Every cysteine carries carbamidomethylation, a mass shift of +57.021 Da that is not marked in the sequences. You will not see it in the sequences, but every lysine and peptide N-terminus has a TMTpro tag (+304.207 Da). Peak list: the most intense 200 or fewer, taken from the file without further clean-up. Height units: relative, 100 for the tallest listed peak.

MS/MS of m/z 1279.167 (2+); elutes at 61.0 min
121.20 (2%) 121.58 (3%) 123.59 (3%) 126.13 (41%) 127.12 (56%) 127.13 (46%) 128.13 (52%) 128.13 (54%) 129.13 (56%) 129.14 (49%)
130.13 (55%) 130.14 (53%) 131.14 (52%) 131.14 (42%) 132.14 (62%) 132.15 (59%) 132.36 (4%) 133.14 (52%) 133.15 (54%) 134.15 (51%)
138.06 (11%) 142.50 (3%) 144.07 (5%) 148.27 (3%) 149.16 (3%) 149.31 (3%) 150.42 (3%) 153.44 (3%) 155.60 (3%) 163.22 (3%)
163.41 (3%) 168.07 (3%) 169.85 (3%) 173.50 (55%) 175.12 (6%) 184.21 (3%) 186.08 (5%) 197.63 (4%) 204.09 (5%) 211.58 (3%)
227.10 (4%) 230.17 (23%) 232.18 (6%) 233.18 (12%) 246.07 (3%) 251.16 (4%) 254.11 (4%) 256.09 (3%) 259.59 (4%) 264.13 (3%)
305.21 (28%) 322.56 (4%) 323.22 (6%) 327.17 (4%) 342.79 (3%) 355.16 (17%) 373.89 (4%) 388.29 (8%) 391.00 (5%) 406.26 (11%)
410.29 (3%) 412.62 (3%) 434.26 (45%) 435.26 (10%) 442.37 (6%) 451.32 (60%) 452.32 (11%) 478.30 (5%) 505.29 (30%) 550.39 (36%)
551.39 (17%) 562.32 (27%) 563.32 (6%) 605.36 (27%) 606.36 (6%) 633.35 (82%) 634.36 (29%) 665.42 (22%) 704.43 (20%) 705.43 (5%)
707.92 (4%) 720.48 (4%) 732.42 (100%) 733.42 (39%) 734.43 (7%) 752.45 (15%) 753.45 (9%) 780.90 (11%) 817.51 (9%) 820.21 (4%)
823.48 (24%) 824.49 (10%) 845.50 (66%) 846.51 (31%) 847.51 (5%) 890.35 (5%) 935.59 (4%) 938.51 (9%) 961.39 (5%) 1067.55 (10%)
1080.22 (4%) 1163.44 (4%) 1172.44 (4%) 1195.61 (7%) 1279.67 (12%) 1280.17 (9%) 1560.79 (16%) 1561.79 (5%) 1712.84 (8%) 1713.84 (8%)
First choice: EAGAVLPEQYQEDASDVK
Assignment confidence: confident
Modifications: only the fixed ones; Elemental formula: C99[13C]14H179N23[15N]4O39; Monoisotopic mass: 2556.3205 Da; Share of listed intensity explained: 83%; Backbone bonds with an ion: 14 of 17; Measured neutral mass: 2556.319 Da; Order not shown by the fragments: P7-Y10
Fragment annotation:
451.32 y1 +K
550.39 y2 +V
665.42 y3 +D
752.45 y4 +S
823.48 y5 +A
938.51 y6 +D
1067.55 y7 +E
1195.61 y8 +Q
1712.84 y12
434.26 b1 +E
505.29 b2 +A
562.32 b3 +G
633.35 b4 +A
732.42 b5 +V
845.50 b6 +L
406.26 a1
605.36 a4
704.43 a5
817.51 a6
227.10 internal PE
355.16 internal PEQ
305.21 cleaved tag
126.13 tag reporter
127.12 tag reporter
127.13 tag reporter
128.13 tag reporter
128.13 tag reporter
129.13 tag reporter
129.14 tag reporter
130.13 tag reporter
130.14 tag reporter
131.14 tag reporter
131.14 tag reporter
132.14 tag reporter
132.15 tag reporter
133.14 tag reporter
133.15 tag reporter
134.15 tag reporter
435.26 b1 isotope
452.32 y1 isotope
551.39 y2 isotope
563.32 b3 isotope
606.36 a4 isotope
634.36 b4 isotope
705.43 a5 isotope
733.42 b5 isotope
734.43 b5 2nd isotope
753.45 y4 isotope
824.49 y5 isotope
846.51 b6 isotope
847.51 b6 2nd isotope
1713.84 y12 isotope

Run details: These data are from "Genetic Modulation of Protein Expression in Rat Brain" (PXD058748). The biological material was derived from Rattus norvegicus. Sample conditions: material: whole brain. The protease here was trypsin. Instrument: Orbitrap Fusion (fragmentation by HCD).